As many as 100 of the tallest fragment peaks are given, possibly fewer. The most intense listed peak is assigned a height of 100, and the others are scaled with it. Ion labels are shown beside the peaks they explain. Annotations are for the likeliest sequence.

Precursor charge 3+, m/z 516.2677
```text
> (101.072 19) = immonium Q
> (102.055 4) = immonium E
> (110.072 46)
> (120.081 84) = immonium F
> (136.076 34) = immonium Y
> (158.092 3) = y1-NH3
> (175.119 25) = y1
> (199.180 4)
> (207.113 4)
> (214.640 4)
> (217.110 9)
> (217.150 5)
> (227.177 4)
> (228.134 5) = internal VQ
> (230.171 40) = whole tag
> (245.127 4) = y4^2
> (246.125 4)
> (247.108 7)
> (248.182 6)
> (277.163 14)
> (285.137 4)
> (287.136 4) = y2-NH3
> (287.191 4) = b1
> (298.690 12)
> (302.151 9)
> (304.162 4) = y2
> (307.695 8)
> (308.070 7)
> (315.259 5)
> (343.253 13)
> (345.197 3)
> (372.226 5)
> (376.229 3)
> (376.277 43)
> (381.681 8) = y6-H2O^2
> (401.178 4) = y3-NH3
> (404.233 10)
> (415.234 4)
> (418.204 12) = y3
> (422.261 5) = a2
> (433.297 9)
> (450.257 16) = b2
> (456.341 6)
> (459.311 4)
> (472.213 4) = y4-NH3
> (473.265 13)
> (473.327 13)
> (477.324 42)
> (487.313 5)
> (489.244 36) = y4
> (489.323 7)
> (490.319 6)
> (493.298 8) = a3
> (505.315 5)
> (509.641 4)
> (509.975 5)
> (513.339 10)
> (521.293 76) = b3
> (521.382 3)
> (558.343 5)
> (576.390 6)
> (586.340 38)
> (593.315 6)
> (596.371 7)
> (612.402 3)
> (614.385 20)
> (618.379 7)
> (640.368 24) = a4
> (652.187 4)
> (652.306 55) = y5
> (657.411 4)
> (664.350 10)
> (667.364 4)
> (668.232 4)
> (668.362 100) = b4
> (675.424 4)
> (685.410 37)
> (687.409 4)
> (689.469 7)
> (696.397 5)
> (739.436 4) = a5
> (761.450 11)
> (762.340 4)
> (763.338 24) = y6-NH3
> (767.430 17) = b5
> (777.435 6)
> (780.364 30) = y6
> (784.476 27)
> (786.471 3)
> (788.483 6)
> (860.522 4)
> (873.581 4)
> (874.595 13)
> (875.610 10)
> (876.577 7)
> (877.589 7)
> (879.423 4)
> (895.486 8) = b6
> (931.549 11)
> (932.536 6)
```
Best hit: [TMT6plex]-GYAFVQYANER (prob. 0.99)
Precursor error: +2.2 ppm
Explained intensity: 50%
Bond coverage: 10 of 10
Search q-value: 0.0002
Measured neutral mass: 1545.781 Da
Residues whose order the peaks leave open: none
Another precursor seems to contribute: [TMT6plex]-DQLVVFHTK[TMT6plex], 3+, precursor 515.65. Ions: y1 376.28, y2 477.32, b3 586.34, y3 614.39, b4 685.41, y4 761.45, b5 784.48, y5 860.52, b6 931.55

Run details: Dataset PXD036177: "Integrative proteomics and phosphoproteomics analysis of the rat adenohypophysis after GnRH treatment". Taxonomy: Rattus norvegicus. Sample conditions: material: adenohypophysis; multiplexed conditions: negative control and GnRH (gonadorelin) treated. Proteolysis: trypsin. The mass spectrometer used was Q Exactive HF, with HCD as the fragmentation method.